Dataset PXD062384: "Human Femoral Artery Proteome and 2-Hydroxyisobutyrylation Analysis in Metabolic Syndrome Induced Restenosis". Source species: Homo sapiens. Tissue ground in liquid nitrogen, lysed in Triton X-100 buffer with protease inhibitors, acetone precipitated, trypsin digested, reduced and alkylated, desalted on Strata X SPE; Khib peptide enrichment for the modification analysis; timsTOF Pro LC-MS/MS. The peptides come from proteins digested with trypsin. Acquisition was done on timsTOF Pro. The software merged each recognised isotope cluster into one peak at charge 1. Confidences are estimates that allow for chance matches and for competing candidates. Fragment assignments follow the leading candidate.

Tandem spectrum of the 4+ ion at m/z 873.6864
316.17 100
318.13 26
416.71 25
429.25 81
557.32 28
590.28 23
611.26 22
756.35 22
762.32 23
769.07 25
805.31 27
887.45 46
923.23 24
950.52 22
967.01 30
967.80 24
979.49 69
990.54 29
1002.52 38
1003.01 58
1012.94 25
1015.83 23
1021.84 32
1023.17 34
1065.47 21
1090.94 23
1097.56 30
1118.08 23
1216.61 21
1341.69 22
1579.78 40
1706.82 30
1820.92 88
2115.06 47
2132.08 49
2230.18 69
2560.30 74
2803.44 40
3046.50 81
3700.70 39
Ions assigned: 316.17 (b3); 429.25 (b4); 557.32 (b5); 887.45 (y23(3+)); 967.01 (y16(2+)); 1002.52 (y17(2+)); 1021.84 (y27(3+)); 1023.17 (b28(3+)); 1216.61 (y21(2+)); 1341.69 (b13-18); 1579.78 (y28-18(2+)); 1706.82 (y14); 2115.06 (y18-18); 3046.50 (y27-17)
Hits:
  MALIQMGSVEEAVQ(deam)ALIDLHNHDLGENHHLR, weak, 50%
  MALIQMGSVEEAVQALIDLHNHDLGENHHLR picked at isotope +1, very weak, 20%
Deamidation and a 13C precursor both add about 1 Da.
Precursor neutral mass: 3490.716 Da